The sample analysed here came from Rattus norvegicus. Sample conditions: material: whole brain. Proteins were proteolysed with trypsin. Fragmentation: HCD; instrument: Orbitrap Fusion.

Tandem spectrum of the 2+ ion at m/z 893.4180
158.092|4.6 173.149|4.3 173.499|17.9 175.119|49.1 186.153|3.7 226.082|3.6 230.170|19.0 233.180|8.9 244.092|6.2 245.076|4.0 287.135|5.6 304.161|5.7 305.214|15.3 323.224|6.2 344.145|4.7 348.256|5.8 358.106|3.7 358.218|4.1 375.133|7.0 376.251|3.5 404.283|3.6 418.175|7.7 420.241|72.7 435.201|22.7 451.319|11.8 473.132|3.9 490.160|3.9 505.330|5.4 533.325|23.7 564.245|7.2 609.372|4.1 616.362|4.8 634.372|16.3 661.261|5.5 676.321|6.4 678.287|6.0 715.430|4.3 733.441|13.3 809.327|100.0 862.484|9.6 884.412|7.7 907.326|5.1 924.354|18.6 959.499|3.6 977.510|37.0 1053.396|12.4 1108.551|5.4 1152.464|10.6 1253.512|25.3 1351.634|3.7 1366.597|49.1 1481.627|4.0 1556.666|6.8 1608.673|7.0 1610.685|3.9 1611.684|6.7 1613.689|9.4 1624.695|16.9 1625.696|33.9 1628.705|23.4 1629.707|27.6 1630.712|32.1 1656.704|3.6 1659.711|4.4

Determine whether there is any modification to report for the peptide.
Yes, modified as follows: a TMTpro tag on the N-terminus.

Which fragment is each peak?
{"175.119": "y(1)", "304.161": "y(2)", "435.201": "y(3)", "564.245": "y(4)", "678.287": "y(5)", "809.327": "y(6)", "924.354": "y(7)", "1053.396": "y(8)", "1152.464": "y(9)", "1253.512": "y(10)", "1366.597": "y(11)", "420.241": "b(1)", "533.325": "b(2)", "634.372": "b(3)", "733.441": "b(4)", "862.484": "b(5)", "977.510": "b(6)", "1108.551": "b(7)", "1351.634": "b(9)", "158.092": "y(1)-NH3", "287.135": "y(2)-NH3", "418.175": "y(3)-NH3", "661.261": "y(5)-NH3", "907.326": "y(7)-NH3", "616.362": "b(3)-H2O", "715.430": "b(4)-H2O", "959.499": "b(6)-H2O", "505.330": "a(2)", "884.412": "precursor-H2O++", "226.082": "NE-H2O internal", "244.092": "NE internal", "245.076": "ED internal", "344.145": "VED internal", "375.133": "MNE internal", "490.160": "EDMN internal", "305.214": "intact tag"}

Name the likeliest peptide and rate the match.
1. [+304.2071]-DITVEDMNEMER (near certain, 99%)